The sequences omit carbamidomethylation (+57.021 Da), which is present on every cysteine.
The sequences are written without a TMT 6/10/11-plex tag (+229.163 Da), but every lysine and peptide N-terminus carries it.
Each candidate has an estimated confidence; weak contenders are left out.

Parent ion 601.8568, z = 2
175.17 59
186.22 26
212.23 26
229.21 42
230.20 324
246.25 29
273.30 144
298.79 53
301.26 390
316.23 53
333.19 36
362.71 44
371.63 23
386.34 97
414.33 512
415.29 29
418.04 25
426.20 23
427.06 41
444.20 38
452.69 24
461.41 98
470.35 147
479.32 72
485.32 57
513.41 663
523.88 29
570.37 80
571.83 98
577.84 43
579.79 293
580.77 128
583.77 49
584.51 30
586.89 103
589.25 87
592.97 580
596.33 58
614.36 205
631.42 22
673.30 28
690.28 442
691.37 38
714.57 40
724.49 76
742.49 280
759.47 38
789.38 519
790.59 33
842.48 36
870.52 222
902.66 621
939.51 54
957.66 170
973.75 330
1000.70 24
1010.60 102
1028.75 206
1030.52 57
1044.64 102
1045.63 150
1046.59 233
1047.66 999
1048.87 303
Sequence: ALVTQQSAR 0.99
Modifications: only the fixed ones; Chemical formula: C48[13C]4H92N15[15N]O16; Theoretical neutral mass: 1201.6982 Da; Error: +0.7 ppm; Share of listed intensity explained: 60%; Bond coverage: 8 of 8; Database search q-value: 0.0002; Protein match: NAD(+) synthase (glutamine-hydrolyzing) (PAPYR_5940, A0ABQ8UGK2); Residues: 248-256; Precursor neutral mass: 1201.699 Da; Residues the ladder does not order: none
Labelled peaks: y1 at 175.17, y2 at 246.25, y3 at 333.19, y4 at 461.41, y5 at 589.25, y6 at 690.28, y7 at 789.38, y8 at 902.66, b1 at 301.26, b2 at 414.33, b3 at 513.41, b4 at 614.36, b5 at 742.49, b6 at 870.52, b7 at 957.66, b8 at 1028.75, y2-NH3 at 229.21, y3-NH3 at 316.23, y4-NH3 at 444.20, y6-NH3 at 673.30, b4-H2O at 596.33, b5-H2O at 724.49, b7-H2O at 939.51, b8-H2O at 1010.60, a1 at 273.30, a2 at 386.34, a3 at 485.32, a5 at 714.57, a8 at 1000.70, p-H2O 2+ at 592.97, b2 M+1 at 415.29, y6 M+1 at 691.37

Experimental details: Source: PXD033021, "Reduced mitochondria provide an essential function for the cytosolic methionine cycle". The sample material stems from Paratrimastix pyriformis. Conditions of this sample: material: cells; tmt channels: differential centrifugation subcellular fractions (LOPIT). Proteolysis: trypsin. Acquired on Orbitrap Fusion with CID. The fragment scans are low resolution (about ±0.5 m/z).